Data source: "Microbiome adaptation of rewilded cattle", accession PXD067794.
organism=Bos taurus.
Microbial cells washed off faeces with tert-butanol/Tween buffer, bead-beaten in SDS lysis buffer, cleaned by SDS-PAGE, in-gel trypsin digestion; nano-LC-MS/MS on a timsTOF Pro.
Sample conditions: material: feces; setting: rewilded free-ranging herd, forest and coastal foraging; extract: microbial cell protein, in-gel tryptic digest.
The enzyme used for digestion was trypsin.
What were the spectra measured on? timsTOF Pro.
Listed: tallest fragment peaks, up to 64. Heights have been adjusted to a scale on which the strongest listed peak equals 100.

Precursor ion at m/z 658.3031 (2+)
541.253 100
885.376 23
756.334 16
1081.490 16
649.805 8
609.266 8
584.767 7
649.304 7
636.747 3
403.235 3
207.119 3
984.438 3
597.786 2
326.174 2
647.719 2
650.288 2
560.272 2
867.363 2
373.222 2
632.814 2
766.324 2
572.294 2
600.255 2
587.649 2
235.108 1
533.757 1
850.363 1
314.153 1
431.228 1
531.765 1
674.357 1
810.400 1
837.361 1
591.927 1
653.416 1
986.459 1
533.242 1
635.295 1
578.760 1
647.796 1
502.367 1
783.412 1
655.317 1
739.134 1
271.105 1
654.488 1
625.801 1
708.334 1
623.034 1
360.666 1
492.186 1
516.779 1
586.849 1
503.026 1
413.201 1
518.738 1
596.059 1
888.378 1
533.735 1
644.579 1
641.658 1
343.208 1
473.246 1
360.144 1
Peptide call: FSPVEFGNM(diox)QK (85%)
Monoisotopic mass: 1314.5914 Da | Mass error: +0.2 ppm | Share of listed intensity explained: 75% | Bonds covered: 6 of 10 | Precursor neutral mass: 1314.592 Da | Order not fixed by the main ion series: G7-K11
Interpreted peaks:
235.108	b2
314.153	b3-H2O
326.174	internal PVE
403.235	a4
413.201	internal SPVE
431.228	b4
541.253	y9 2+
560.272	b5
584.767	y10 2+
609.266	y5
649.304	prec-H2O 2+
649.805	prec-H2O 2+ 13C
756.334	y6
867.363	y7-H2O
885.376	y7
984.438	y8
1081.490	y9